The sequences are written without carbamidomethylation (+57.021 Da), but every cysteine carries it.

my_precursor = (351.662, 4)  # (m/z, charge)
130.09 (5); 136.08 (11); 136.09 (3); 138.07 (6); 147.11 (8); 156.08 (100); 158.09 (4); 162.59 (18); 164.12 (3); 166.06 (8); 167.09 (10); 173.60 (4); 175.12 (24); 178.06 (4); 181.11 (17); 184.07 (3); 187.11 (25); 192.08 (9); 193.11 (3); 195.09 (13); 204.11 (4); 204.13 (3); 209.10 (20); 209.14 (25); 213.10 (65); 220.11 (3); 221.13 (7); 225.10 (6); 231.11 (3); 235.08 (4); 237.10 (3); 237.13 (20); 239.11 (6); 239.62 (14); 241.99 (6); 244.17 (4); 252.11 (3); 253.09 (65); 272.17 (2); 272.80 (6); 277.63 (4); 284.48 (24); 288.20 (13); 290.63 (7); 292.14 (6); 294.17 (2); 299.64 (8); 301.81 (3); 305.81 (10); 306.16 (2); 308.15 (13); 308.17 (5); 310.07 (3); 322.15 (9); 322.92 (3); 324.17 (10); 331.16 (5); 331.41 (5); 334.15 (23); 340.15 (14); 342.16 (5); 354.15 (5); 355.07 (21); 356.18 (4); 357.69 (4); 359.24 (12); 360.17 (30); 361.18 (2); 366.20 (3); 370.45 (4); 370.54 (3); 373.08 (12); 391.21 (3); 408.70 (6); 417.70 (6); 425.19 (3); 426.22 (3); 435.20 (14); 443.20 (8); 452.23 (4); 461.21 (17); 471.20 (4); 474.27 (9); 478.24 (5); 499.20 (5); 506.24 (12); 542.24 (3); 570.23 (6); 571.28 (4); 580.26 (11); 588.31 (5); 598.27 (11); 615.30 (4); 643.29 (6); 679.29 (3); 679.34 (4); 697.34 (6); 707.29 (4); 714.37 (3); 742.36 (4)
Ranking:
  HDVM[Oxidation]AHVHTFGH (confidence 99%)
Monoisotopic mass: 1402.6201 Da
Share of listed intensity explained: 57%
Cleavages seen: 9 of 11
Species: Homo sapiens
Peak identities: 156.08 y1; 213.10 y2; 360.17 y3; 461.21 y4; 231.11 y4++; 598.27 y5; 299.64 y5++; 697.34 y6; 417.70 y7++; 253.09 b2; 499.20 b4; 570.23 b5; 707.29 b6; 354.15 b6++; 138.07 y1-H2O; 195.09 y2-H2O; 342.16 y3-H2O; 443.20 y4-H2O; 580.26 y5-H2O; 290.63 y5-H2O++; 679.34 y6-H2O; 408.70 y7-H2O++; 235.08 b2-H2O; 334.15 b3-H2O; 435.20 b4-CH4SO; 506.24 b5-CH4SO; 643.29 b6-CH4SO; 742.36 b7-CH4SO; 225.10 a2; 324.17 a3; 471.20 a4; 542.24 a5; 679.29 a6; 181.11 int. AH-CO; 209.10 int. AH; 209.14 int. HV-CO; 237.13 int. HV; 239.11 int. HT; 308.17 int. AHV

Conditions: Sample origin: Homo sapiens. Experimental condition: clinical group: histologically normal; time: fetal; material: heart; extract: SDS-PAGE gel protein fractionation; method: gel fractionation, LTQ Orbitrap Velos; fraction: 15. The data were collected using HCD fragmentation.